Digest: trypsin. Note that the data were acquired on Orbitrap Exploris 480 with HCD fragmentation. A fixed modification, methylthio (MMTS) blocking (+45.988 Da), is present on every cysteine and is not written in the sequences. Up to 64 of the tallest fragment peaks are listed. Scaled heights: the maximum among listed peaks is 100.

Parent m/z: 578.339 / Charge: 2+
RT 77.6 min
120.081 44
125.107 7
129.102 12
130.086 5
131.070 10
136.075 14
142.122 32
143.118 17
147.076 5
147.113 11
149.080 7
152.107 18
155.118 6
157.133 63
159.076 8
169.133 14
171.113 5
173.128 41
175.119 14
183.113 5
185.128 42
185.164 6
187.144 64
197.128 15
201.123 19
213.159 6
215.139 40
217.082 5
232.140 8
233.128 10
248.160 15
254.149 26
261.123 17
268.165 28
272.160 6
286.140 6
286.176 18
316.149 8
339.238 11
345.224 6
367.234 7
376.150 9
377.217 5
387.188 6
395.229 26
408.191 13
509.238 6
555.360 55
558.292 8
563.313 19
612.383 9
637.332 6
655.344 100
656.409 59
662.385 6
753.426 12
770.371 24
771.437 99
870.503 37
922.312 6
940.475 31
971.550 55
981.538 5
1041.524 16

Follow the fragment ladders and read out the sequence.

Neutral mass 1154.663 Da (precursor m/z 578.339, 2+).

Reading the y ions from the C-terminus, with water plus a proton (19.018) as the start:
y1 175.119: +156.101 = R
y2 232.140: +57.021 = G
y3 345.224: +113.084 = L/I
y5 555.360: +210.136 = perhaps L/I + P (order unknown)
y6 656.409: +101.049 = T
y7 771.437: +115.028 = D
y8 870.503: +99.066 = V
y9 971.550: +101.047 = T
Last y -> MH+ (whole peptide): 184.12 = perhaps A + L/I (order unknown)

Beginning at a proton (1.007), read the b ions from the N-terminus:
b2 185.128: +184.121 = perhaps A + L/I (order unknown)
b3 286.176: +101.048 = T

That gives [184.121]TVDT[210.136]LGR; these steps do not settle the rest. Any L could be I.

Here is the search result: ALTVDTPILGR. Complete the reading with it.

Gap 184.121 -> AL (184.121)
Gap 210.136 -> PI (210.137)
Peptide mass: 1154.666 Da (calculated).

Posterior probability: 99%
Fragment ions: 157.133 a2, 175.119 y1, 185.128 b2, 232.140 y2, 268.165 b3-H2O, 286.176 b3, 316.149 internal TVD, 345.224 y3, 367.234 b4-H2O, 377.217 y7-H2O²⁺, 555.360 y5, 656.409 y6, 753.426 y7-H2O, 771.437 y7, 870.503 y8, 971.550 y9